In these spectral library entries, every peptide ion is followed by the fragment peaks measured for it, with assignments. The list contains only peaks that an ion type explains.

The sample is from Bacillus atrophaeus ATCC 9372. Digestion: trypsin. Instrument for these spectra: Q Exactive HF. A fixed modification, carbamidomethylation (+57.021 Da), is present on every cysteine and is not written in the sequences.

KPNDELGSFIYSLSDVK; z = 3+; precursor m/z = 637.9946
[136.075,397] = immonium Y
[147.113,117] = y(1)
[173.128,63] = int SL-CO
[201.123,98] = int SL
[223.107,51] = int YS-CO
[246.181,260] = y(2)
[249.160,83] = int IY-CO
[251.102,47] = int YS
[277.154,41] = int IY
[316.152,42] = int LSD
[322.188,65] = b(3)-H2O
[361.208,74] = y(3)
[403.182,50] = int SLSD
[406.210,44] = y(7)^2
[412.199,43] = b(8)-H2O^2
[448.240,183] = y(4)
[561.325,202] = y(5)
[569.253,38] = int PNDEL
[584.264,91] = b(5)
[648.356,597] = y(6)
[697.347,83] = b(6)
[754.375,102] = b(7)
[793.410,73] = y(7)-H2O
[811.418,999] = y(7)
[823.393,312] = b(8)-H2O
[841.404,338] = b(8)
[924.500,197] = y(8)
[960.478,74] = a(9)
[970.461,157] = b(9)-H2O
[988.473,724] = b(9)
[1071.568,41] = y(9)
[1101.559,186] = b(10)
Assignment confidence: almost certain